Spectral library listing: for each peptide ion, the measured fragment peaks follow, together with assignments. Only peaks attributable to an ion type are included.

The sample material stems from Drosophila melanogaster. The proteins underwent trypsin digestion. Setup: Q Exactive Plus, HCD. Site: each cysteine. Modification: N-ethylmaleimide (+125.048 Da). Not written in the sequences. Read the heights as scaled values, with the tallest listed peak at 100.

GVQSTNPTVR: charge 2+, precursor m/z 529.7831
74.061; 4 = T immonium / 84.045; 20 = Q-NH3 immonium /
87.056; 3 = N immonium / 101.071; 78 = Q immonium /
129.102; 100 = a2+ / 157.097; 50 = b2+ /
175.119; 29 = y1+ / 198.087; 8 = int(QS-H2O) /
216.098; 10 = int(QS) / 274.187; 4 = y2+ /
285.156; 18 = b3+ / 442.733; 72 = y8-H2O++ /
451.738; 9 = y8++ / 455.225; 3 = b5-H2O+ /
455.261; 4 = y4-NH3+ / 472.288; 64 = y4+ /
520.777; 10 = parent-H2O++ / 586.330; 23 = y5+ /
687.379; 30 = y6+ / 774.411; 76 = y7+ /
885.445; 17 = y8-NH3+ / 902.469; 28 = y8+
Conf.: 99%

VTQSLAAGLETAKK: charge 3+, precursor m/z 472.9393
101.071; 27 = Q immonium / 102.056; 12 = E immonium /
129.103; 79 = y1-H2O+ / 130.087; 20 = y1-NH3+ /
147.113; 30 = y1+ / 173.129; 100 = a2+ /
183.113; 20 = b2-H2O+ / 201.124; 83 = b2+ /
216.098; 13 = int(QS) / 230.113; 33 = int(TQ) /
272.161; 14 = int(SLA) / 275.208; 10 = y2+ /
311.172; 13 = b3-H2O+ / 312.155; 13 = b3-NH3+ /
317.146; 10 = int(TQS) / 329.181; 9 = b3+ /
346.246; 8 = y3+ / 373.724; 15 = y7++ /
409.243; 17 = y8++ / 444.761; 19 = y9++ /
447.293; 23 = y4+ / 466.936; 9 = parent-H2O+++ /
501.303; 10 = y10++ / 544.819; 35 = y11++ /
576.336; 31 = y5+ / 599.844; 53 = y12-H2O++ /
600.339; 61 = b6+ / 608.850; 23 = y12++ /
659.372; 41 = y13++ / 689.422; 11 = y6+ /
746.441; 57 = y7+ / 817.479; 48 = y8+ /
888.516; 50 = y9+ / 1001.600; 15 = y10+ /
1088.631; 29 = y11+
Conf.: 99%

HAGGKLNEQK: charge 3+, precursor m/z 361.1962
84.045; 13 = E-H2O immonium / 84.081; 88 = K-NH3 immonium /
86.097; 70 = L/I immonium / 101.071; 9 = Q immonium /
102.055; 10 = E immonium / 110.072; 100 = H immonium /
129.102; 97 = y1-H2O+ / 130.086; 27 = y1-NH3+ /
147.113; 41 = y1+ / 181.108; 11 = a2+ /
200.139; 28 = int(LN-CO) / 209.103; 25 = b2+ /
228.134; 17 = int(LN) / 244.093; 6 = int(NE) /
257.161; 12 = y2-H2O+ / 258.145; 18 = y2-NH3+ /
273.661; 9 = b6-H2O++ / 275.171; 6 = y2+ /
282.666; 7 = b6++ / 323.147; 13 = b4+ /
356.229; 6 = int(KLN) / 437.244; 18 = y8++ /
451.242; 10 = b5+ / 472.761; 16 = y9++ /
501.232; 6 = y4-NH3+ / 518.257; 16 = y4+ /
631.341; 9 = y5+
Conf.: 99%

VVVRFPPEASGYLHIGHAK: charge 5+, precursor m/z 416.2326
147.113; 49 = y1+ / 159.076; 18 = int(AS) /
171.149; 79 = a2+ / 199.144; 40 = b2+ /
200.140; 100 = y2-H2O+ / 218.150; 25 = y2+ /
227.103; 16 = int(PE) / 256.178; 18 = int(VR) /
301.195; 33 = b5++ / 308.124; 21 = int(SGY) /
331.690; 42 = y6++ / 349.721; 47 = b6++ /
388.232; 30 = y7++ / 398.248; 14 = b7++ /
403.245; 70 = int(VRF) / 412.230; 49 = y4+ /
454.314; 21 = b4+ / 498.276; 64 = y9++ /
502.314; 36 = int(VVRF) / 525.315; 46 = y5+ /
532.786; 14 = y10-H2O++ / 541.792; 77 = y10++ /
568.304; 14 = y11-H2O++ / 577.310; 27 = y11++ /
601.383; 71 = b5+ / 632.825; 21 = y12-H2O++ /
662.374; 66 = y6+ / 775.457; 21 = y7+ /
924.527; 20 = b8+
Conf.: 99%

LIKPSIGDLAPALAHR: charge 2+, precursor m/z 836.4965
175.119; 13 = y1+ / 185.092; 6 = int(PS) /
199.181; 17 = a2+ / 201.124; 3 = int(SI) /
227.176; 9 = b2+ / 240.135; 3 = int(APA) /
242.186; 7 = int(IK) / 298.177; 3 = int(PSI) /
355.271; 3 = b3+ / 383.215; 6 = y3+ /
652.440; 6 = b6+ / 659.368; 37 = y13++ /
664.391; 17 = y6+ / 714.411; 7 = y14-H2O++ /
714.904; 4 = y14-NH3++ / 723.416; 62 = y14++ /
735.427; 8 = y7+ / 824.488; 3 = b8+ /
848.509; 13 = y8+ / 963.541; 4 = y9+ /
1020.558; 25 = y10+ / 1133.644; 5 = y11+ /
1220.678; 4 = y12+ / 1317.729; 100 = y13+ /
1445.827; 4 = y14+
Conf.: 99%